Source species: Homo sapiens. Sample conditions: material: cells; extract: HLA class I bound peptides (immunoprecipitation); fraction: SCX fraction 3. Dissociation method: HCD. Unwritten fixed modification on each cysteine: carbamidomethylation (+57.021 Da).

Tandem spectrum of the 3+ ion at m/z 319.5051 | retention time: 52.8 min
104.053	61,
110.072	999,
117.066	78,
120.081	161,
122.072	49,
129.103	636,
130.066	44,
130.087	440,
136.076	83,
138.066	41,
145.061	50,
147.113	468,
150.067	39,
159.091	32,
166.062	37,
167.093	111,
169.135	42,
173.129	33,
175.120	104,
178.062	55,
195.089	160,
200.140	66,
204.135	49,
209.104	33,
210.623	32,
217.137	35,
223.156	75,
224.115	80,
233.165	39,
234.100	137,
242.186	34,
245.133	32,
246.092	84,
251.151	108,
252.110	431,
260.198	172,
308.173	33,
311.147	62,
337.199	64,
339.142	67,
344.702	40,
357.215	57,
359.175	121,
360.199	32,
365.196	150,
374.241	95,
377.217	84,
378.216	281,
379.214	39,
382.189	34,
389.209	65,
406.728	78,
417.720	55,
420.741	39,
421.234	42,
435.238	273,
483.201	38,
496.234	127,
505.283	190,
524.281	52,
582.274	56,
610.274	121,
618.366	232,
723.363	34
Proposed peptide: SGGHLMNLK (secure, 99%)
PTMs: none | Molecular formula: C40H69N13O12S | Calculated mass: 955.4909 Da | Precursor mass error: +2.6 ppm | Share of listed intensity explained: 75% | Cleavages seen: 8 of 8 | Protein match: Mediator of RNA polymerase II transcription subunit 1 (MED1, Q15648) | Species: Homo sapiens | Order not shown by the fragments: none
Ions assigned: 104.053 immonium M | 110.072 immonium H | 117.066 a2 | 129.103 y1-H2O | 130.087 y1-NH3 | 145.061 b2 | 147.113 y1 | 167.093 internal GH-CO | 195.089 internal GH | 217.137 internal LM-CO | 223.156 internal HL-CO | 242.186 y2-H2O | 245.133 internal LM | 246.092 internal MN | 251.151 internal HL | 252.110 internal GGH | 260.198 y2 | 308.173 internal GHL | 311.147 a4 | 339.142 b4 | 357.215 y3-NH3 | 359.175 internal LMN | 365.196 internal GGHL | 374.241 y3 | 378.216 y6 2+ | 382.189 internal HLM | 406.728 y7 2+ | 435.238 y8 2+ | 496.234 internal HLMN | 505.283 y4 | 618.366 y5